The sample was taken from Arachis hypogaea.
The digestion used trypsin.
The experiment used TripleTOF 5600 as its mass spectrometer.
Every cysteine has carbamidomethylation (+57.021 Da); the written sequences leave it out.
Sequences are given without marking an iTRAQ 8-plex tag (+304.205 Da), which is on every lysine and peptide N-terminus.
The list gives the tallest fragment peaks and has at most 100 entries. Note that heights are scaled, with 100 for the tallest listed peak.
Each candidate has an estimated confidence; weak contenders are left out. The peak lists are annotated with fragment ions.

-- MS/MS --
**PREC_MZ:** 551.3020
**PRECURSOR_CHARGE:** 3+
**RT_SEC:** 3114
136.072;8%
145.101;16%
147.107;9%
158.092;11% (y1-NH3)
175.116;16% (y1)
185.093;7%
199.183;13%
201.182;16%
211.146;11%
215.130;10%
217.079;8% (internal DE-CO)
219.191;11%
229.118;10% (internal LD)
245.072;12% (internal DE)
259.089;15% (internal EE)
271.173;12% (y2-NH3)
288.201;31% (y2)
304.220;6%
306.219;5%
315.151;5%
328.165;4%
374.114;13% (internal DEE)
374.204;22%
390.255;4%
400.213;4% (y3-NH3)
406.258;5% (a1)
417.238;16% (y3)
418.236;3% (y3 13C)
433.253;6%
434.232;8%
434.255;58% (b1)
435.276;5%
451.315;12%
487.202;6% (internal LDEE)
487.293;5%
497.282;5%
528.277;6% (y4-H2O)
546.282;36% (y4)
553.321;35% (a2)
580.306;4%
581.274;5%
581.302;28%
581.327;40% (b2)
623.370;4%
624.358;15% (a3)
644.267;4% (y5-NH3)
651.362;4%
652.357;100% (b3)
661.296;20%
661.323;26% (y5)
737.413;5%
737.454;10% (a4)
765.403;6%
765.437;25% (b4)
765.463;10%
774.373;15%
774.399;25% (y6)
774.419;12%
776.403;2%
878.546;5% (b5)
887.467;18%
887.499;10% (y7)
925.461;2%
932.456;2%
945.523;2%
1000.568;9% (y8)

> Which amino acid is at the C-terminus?
R, arginine.

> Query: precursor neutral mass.
1650.884 Da = 3 × (m/z − 1.00728).

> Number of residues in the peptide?
11 residues long.

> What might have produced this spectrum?
EFALLLDEELR, very high

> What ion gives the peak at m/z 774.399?
That peak, m/z 774.399, is y6: the last 6 residues (LDEELR), charge 1+.

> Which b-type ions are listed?
b1, b2, b3, b4 and b5.

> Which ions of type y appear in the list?
y1, y2, y3, y4, y5, y6, y7 and y8.

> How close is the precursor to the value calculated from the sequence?
A theoretical m/z of 551.3118 puts the error at -17.8 ppm.